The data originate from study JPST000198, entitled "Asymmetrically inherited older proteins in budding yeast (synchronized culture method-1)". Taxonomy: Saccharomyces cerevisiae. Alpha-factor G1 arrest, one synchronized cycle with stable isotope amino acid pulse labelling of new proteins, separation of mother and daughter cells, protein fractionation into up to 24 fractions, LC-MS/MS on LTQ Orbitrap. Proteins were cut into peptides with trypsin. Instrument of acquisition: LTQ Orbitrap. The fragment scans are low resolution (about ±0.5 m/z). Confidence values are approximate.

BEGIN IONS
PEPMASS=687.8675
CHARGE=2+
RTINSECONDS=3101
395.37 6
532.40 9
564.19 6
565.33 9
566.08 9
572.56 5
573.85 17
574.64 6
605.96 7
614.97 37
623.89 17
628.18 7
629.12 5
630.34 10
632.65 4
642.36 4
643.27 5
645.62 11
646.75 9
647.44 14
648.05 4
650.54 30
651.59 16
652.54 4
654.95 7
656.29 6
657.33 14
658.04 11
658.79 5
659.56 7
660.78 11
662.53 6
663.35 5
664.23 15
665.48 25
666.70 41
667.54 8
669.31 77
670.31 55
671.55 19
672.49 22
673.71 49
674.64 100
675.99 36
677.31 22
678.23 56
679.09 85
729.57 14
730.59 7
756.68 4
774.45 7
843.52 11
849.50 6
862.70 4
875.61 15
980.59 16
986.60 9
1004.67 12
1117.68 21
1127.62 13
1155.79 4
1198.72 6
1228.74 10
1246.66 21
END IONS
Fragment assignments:
y3 395.37
y4 532.40
y5 645.62
y6 774.45
y7 875.61
y8 1004.67
y9 1117.68
y10 1246.66
y10++ 623.89
b7 843.52
b8 980.59
b9 1127.62
b10 1228.74
y8-H2O 986.60
b10++ or y10-H2O++ 614.97
precursor-H2O++ 679.09
Proposed peptide: KEIETEIHFTK 0.99
Modified residues: none
Monoisotopic mass: 1373.7191 Da
Mass error: +1.0 ppm
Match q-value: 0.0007
Organism: Saccharomyces cerevisiae
Observed mass: 1373.720 Da